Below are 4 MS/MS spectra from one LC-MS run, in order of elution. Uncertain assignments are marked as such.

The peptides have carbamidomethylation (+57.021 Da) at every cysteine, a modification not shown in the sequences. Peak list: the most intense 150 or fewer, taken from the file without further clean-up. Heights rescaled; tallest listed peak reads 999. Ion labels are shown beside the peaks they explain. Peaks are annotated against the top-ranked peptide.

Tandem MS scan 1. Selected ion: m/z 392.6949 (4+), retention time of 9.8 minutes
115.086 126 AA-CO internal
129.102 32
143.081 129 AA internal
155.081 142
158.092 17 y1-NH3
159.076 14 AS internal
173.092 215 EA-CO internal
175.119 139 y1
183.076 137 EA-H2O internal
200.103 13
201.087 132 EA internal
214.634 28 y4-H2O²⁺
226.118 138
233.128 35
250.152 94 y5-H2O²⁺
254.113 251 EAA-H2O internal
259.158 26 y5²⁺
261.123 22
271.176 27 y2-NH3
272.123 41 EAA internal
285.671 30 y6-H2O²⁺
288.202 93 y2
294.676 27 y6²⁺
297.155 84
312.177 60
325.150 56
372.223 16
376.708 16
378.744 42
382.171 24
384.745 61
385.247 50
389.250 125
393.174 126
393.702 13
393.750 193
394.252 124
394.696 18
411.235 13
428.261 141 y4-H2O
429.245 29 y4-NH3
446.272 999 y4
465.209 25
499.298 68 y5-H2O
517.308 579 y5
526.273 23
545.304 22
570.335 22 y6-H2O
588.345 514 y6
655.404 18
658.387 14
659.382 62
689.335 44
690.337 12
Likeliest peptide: M[Oxidation]EKCAKSEAAASLR
Assignment confidence: 0.90
Lower-ranked matches: none

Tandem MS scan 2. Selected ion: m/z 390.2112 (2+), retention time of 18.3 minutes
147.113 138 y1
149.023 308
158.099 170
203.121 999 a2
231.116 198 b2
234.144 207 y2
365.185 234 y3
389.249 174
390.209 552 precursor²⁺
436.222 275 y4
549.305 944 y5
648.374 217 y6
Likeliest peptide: MVIAMSK
Assignment confidence: 0.98
Lower-ranked matches: none

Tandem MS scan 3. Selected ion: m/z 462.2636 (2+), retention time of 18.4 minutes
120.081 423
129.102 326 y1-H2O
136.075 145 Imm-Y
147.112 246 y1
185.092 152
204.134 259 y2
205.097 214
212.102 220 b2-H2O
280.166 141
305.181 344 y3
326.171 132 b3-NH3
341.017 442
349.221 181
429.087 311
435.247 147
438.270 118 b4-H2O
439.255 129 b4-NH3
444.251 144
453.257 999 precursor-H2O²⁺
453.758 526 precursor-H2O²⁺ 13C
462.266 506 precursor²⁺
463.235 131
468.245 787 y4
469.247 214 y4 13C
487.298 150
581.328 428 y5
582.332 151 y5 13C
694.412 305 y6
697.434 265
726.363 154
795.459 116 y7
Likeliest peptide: QTLLYTGK
Assignment confidence: 0.99
Lower-ranked matches: none

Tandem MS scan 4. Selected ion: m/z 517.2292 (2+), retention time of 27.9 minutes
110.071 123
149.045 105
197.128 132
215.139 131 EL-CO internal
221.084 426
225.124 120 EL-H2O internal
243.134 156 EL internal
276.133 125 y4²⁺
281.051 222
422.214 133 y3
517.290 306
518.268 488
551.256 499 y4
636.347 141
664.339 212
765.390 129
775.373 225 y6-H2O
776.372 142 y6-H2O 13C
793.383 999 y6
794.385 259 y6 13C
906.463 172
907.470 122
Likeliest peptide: [Gln->pyro-Glu]-QELEEM[Oxidation]QK
Assignment confidence: 0.80
Lower-ranked matches: something unlisted - 0.20

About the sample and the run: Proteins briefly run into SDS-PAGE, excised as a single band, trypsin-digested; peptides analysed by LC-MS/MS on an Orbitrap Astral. Recorded for this sample: material: biological traces on historical clothing; extract: SDS-PAGE single band, trypsin digest. The peptides come from proteins digested with trypsin. The experiment used Orbitrap Astral as its mass spectrometer.